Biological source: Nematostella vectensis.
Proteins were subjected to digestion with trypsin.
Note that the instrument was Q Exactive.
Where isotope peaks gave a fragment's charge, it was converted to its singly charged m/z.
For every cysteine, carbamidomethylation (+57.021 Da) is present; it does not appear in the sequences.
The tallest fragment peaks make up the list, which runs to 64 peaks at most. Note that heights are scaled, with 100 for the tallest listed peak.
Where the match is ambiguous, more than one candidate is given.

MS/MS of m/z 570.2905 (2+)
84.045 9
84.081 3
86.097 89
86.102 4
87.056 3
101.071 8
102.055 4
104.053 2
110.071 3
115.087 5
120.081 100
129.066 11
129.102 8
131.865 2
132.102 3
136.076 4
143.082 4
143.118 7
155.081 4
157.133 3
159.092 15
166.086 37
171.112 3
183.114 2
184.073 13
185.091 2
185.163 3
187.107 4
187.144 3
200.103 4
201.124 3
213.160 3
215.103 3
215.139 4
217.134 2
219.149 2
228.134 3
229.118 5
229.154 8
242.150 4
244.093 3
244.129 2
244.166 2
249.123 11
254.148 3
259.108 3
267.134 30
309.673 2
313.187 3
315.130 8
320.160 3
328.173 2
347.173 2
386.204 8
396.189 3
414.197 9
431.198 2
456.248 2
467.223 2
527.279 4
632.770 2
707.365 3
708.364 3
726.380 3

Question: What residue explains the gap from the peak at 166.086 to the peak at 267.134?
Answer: Subtraction gives 101.048, which matches the residue mass of threonine (T) (101.048).

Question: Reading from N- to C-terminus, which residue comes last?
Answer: Residue: phenylalanine (F).

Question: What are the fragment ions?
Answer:
166.086	y(1)
267.134	y(2)
129.066	b(2)
200.103	b(3)
315.130	b(4)
414.197	b(5)
527.279	b(6)
726.380	b(8)
249.123	y(2)-18
396.189	b(5)-18
708.364	b(8)-18
101.071	a(2)
386.204	a(5)
185.163	VI-28 internal
187.107	DV-28 internal
213.160	VI internal
215.103	DV internal
242.150	IQ internal
244.093	GAD internal
313.187	IQA internal
320.160	AFT internal
347.173	QAF internal
456.248	DVIQ internal
84.045	imm. Q-17
86.097	imm. L/I
120.081	imm. F

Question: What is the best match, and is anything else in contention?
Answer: AGADVIQAFTF [0.99]

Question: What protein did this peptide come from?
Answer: Hcy-binding domain-containing protein (NEMVEDRAFT_v1g197687, A7RIN6), residues 66 to 76 (not unique: other genes encoding it, 2).